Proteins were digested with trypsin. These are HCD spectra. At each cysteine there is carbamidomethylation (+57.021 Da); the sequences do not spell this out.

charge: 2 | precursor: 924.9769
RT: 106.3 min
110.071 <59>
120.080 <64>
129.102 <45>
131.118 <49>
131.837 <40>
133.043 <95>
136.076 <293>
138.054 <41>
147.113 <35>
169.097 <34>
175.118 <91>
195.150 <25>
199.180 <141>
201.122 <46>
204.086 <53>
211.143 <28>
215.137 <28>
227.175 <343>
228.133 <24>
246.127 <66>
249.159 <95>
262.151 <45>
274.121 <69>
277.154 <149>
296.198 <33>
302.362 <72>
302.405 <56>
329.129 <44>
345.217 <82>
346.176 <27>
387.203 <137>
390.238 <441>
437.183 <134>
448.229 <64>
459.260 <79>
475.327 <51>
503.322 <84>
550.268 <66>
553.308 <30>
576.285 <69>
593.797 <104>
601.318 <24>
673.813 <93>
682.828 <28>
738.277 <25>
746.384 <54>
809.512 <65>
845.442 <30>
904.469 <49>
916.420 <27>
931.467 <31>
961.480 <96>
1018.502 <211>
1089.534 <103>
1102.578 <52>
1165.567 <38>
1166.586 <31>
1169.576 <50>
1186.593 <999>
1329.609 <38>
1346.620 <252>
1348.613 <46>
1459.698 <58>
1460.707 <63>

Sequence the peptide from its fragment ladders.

The precursor ion (m/z 924.9769, charge 2+) has a neutral mass of 1847.939 Da.

y ions in order from the C-terminus, measured from water plus a proton (19.018):
y1 175.118: +156.100 = R
y2 262.151: +87.033 = S
y3 448.229: +186.078 = W
y4 576.285: +128.056 = Q
y6 746.384: +170.099 = a gap consistent with A + V, or G + L/I
y8 904.469: +158.085 = a gap consistent with A + S, or G + T
y9 961.480: +57.011 = G
y10 1018.502: +57.022 = G
y11 1089.534: +71.032 = A
y12 1186.593: +97.059 = P
y13 1346.620: +160.027 = C(+57.02)
y14 1459.698: +113.078 = L/I
The last y ion falls 389.25 short of MH+, which corresponds to a stretch that the mass alone does not identify

b series (read from the N-terminus; start 1.007, a proton):
b2 227.175: +226.168 = a gap consistent with L/I + L/I
b3 390.238: +163.063 = Y
b4 503.322: +113.084 = L/I

Partial sequence: [226.168]YLCPAGG[158.085][170.099]QWSR. Read L as L or I.

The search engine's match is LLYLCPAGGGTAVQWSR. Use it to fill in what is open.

226.168 Da is LL, whose residues add up to 226.168.
158.085 Da is GT, whose residues add up to 158.069.
170.099 Da is AV, whose residues add up to 170.106.
Calculated mass 1847.935 Da; observed 1847.939 Da.

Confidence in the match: 99%
Fragment annotation: 133.043 C(cam) immonium, 136.076 Y immonium, 169.097 int. PA, 175.118 y1+, 199.180 a2+, 227.175 b2+, 228.133 int. VQ, 246.127 int. LC-CO, 249.159 int. LY-CO, 262.151 y2+, 274.121 int. LC, 277.154 int. LY, 329.129 int. CPA, 390.238 b3+, 437.183 int. YLC, 448.229 y3+, 475.327 a4+, 503.322 b4+, 550.268 int. LYLC, 576.285 y4+, 593.797 y12++, 673.813 y13++, 746.384 y6+, 904.469 y8+, 961.480 y9+, 1018.502 y10+, 1089.534 y11+, 1169.576 y12-NH3+, 1186.593 y12+, 1329.609 y13-NH3+, 1346.620 y13+, 1459.698 y14+, 1460.707 y14+ M+1